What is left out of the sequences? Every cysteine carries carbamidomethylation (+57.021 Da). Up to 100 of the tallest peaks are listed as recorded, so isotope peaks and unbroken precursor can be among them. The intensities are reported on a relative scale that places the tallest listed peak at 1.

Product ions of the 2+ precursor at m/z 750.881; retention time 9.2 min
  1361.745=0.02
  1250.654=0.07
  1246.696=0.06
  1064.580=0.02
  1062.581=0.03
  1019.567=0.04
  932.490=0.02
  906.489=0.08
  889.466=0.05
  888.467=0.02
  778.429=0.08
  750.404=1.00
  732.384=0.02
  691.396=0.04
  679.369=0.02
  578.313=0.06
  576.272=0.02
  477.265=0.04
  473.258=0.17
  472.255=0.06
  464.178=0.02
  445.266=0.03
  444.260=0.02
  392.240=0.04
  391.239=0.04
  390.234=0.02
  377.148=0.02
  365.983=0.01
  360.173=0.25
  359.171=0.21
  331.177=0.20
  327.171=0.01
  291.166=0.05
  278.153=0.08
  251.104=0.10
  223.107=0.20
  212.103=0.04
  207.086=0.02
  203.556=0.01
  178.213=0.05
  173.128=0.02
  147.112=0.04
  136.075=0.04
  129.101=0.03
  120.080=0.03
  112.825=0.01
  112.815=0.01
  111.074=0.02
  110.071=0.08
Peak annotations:
y1-H2O: 129.101
immonium Y: 136.075
y1: 147.112
a2: 223.107
b2: 251.104
y3: 291.166
b4-H2O: 377.148
y4: 390.234
b5-H2O: 464.178
y5: 477.265
y6: 578.313
y7: 691.396
y8: 778.429
y9-NH3: 889.466
y9: 906.489
y10: 1019.567
y13: 1250.654
Peptide call: SYSGSIQSLTSVGSK
Confidence: 0.99
Alternatives: none
Mods: none
Intensity explained: 27%
Bond coverage: 10 of 14
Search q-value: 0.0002

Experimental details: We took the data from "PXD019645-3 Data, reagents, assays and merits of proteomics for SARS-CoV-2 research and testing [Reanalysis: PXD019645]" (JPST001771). The study provides deep proteomes of cell line models used in SARS-CoV-2 research (Calu-3, Caco-2, ACE2-transfected A549, Vero E6) and follows proteome changes upon SARS-CoV-2 infection of Vero E6 cells. It also builds spectral libraries for DIA and PRM assays of viral proteins. Recorded for this sample: material: cells. The digestion used trypsin. Spectra were acquired on Orbitrap Fusion Lumos.